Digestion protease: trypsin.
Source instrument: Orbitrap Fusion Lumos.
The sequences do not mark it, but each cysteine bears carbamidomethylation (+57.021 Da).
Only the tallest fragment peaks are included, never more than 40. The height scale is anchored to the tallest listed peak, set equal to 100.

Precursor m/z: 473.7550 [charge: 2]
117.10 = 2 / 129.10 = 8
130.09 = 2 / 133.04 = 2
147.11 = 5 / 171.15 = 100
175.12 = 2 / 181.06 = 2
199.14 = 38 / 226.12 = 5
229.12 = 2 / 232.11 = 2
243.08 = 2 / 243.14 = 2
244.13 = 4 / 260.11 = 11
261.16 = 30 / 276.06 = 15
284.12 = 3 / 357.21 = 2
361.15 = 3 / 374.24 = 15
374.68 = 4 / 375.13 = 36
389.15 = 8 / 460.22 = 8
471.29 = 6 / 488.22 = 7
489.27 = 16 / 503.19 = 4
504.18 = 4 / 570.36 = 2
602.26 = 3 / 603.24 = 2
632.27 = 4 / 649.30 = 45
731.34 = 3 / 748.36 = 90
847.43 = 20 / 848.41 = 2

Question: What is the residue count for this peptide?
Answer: It has 8 residues.

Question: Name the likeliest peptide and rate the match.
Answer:
- VVVCDINK (prob. 99%)

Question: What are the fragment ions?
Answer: 129.10 y1-H2O | 130.09 y1-NH3 | 133.04 C(cam) immonium | 147.11 y1 | 171.15 a2 | 199.14 b2 | 229.12 int(DI) | 232.11 int(VC-CO) | 243.14 y2-H2O | 244.13 y2-NH3 | 260.11 int(VC) | 261.16 y2 | 276.06 int(CD) | 357.21 y3-NH3 | 374.24 y3 | 374.68 y6^2 | 375.13 int(VCD) | 389.15 int(CDI) | 488.22 int(VCDI) | 489.27 y4 | 503.19 int(CDIN) | 632.27 y5-NH3 | 649.30 y5 | 731.34 y6-NH3 | 748.36 y6 | 847.43 y7

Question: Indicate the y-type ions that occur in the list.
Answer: y1, y2, y3, y4, y5, y6 and y7.

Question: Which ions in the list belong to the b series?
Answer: b2.

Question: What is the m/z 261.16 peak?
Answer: The peak at m/z 261.16 belongs to y2, i.e. the last 2 residues (NK), charge 1+.

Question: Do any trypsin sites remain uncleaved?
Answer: Zero missed sites.